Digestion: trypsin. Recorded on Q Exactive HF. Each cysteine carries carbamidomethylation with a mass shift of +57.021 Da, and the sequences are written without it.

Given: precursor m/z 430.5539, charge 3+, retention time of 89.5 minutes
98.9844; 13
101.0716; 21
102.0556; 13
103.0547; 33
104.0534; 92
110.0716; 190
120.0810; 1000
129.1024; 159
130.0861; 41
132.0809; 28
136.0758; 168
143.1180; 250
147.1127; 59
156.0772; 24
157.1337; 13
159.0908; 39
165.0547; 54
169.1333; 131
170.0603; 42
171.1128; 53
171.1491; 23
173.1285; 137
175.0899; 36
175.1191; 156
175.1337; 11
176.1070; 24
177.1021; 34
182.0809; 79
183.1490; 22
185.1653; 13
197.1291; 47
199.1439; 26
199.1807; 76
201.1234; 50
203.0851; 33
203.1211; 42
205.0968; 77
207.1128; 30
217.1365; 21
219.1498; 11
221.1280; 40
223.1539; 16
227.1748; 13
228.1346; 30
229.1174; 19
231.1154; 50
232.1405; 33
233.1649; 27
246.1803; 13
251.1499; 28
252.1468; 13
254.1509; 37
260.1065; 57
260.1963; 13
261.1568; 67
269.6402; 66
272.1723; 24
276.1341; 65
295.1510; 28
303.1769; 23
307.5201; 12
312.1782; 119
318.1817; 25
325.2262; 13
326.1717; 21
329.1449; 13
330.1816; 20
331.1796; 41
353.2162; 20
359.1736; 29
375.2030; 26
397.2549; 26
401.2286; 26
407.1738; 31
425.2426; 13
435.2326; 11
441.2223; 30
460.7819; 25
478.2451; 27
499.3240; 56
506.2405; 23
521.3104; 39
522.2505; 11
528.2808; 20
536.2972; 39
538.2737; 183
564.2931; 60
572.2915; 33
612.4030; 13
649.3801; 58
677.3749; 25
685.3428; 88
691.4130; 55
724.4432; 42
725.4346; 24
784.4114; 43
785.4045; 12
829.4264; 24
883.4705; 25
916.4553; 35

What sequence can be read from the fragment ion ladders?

Neutral mass 1288.640 Da (precursor m/z 430.5539, 3+).

y ions: C-terminus first, starting mass water plus a proton (19.018):
y1 175.1191: +156.1013 = R
y2 312.1782: +137.0591 = H
y3 441.2223: +129.0441 = E
y4 538.2737: +97.0514 = P
y5 685.3428: +147.0691 = F
y6 784.4114: +99.0686 = V
y7 883.4705: +99.0591 = V
What remains between the final y ion and the whole peptide (MH+)? 406.18 = a gap that this step does not resolve

b ions in order from the N-terminus, measured from a proton (1.007):
b2 205.0968: +204.0895 = possibly F + G
b3 276.1341: +71.0373 = A
b4 407.1738: +131.0397 = M
b5 506.2405: +99.0667 = V

Together the steps give [204.0895]AMVVFPEHR, with each open stretch written as its mass.

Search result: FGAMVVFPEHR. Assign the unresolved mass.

FG weighs 204.090, for the gap of 204.0895.
Its calculated mass is 1288.639 Da, and the precursor gives 1288.640.

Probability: 0.99
Assigned peaks:
mz,ion
120.0810,imm. F
110.0716,imm. H
538.2737,y4
175.1191,y1
312.1782,y2
104.0534,imm. M
685.3428,y5
205.0968,b2
269.6402,y4(2+)
276.1341,b3
260.1065,internal-GAM
231.1154,internal-MV
784.4114,y6
203.1211,internal-MV-28
175.0899,internal-AM-28
177.1021,a2
203.0851,internal-AM
407.1738,b4
441.2223,y3
359.1736,internal-GAMV
295.1510,y2-17
478.2451,a5
199.1439,internal-VV
883.4705,y7
506.2405,b5
171.1491,internal-VV-28
102.0556,imm. E